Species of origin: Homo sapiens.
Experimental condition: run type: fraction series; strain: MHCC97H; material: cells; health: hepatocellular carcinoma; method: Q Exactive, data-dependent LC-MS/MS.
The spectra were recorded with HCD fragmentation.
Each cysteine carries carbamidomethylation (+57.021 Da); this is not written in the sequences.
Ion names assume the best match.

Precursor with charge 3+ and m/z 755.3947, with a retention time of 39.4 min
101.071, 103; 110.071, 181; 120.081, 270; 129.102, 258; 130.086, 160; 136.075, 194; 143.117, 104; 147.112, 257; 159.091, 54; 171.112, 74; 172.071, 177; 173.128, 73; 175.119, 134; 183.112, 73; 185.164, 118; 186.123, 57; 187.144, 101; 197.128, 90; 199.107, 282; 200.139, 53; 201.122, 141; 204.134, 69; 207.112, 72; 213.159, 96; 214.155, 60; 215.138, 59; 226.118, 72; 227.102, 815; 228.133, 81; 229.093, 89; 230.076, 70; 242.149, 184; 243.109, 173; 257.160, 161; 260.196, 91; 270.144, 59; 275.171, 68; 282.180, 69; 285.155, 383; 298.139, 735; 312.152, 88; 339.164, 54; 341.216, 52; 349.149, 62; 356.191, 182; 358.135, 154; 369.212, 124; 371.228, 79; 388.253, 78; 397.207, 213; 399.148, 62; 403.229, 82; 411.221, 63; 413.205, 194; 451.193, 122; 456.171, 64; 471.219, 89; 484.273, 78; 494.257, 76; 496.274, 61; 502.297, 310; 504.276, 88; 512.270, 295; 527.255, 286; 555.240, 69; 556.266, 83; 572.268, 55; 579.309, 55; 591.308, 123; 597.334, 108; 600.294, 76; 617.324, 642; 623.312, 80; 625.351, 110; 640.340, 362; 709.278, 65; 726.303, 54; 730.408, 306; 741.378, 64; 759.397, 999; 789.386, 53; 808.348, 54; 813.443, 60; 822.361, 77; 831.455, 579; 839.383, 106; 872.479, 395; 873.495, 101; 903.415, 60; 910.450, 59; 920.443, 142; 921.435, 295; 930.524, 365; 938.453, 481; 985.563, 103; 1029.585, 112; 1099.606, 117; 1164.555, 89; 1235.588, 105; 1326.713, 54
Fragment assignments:
147.11: y1 +K
260.20: y2 +I
388.25: y3 +Q
502.30: y4 +N
617.32: y5 +N[Deamidated]
730.41: y6 +L
831.46: y7 +T
930.52: y8 +V
1029.59: y9 +V
1326.71: y12 +PEA
213.16: b2 +VL
839.38: b9
938.45: b10 +V
1164.56: b12 +PE
1235.59: b13 +A
129.10: y1-H2O
130.09: y1-NH3
371.23: y3-NH3
600.29: y5-NH3
813.44: y7-H2O
822.36: b9-NH3
920.44: b10-H2O
921.44: b10-NH3
185.16: a2
230.08: internal-GDG
285.16: internal-LNG
298.14: internal-PEA
356.19: internal-NQI
358.14: internal-N[Deamidated]NQ
397.21: internal-VPEA
399.15: internal-PEGD
456.17: internal-PEGDG
471.22: internal-LN[Deamidated]NQ
496.27: internal-PEAVV
555.24: internal-PEGDGV
101.07: imm. Q
Shortlist:
#1 VLNGPEGDGVPEAVVTLN[Deamidated]NQIK [0.95]
Formula: C98H162N26O35
Calculated monoisotopic mass: 2263.1696 Da
Explained intensity: 45%
Neutral mass: 2263.162 Da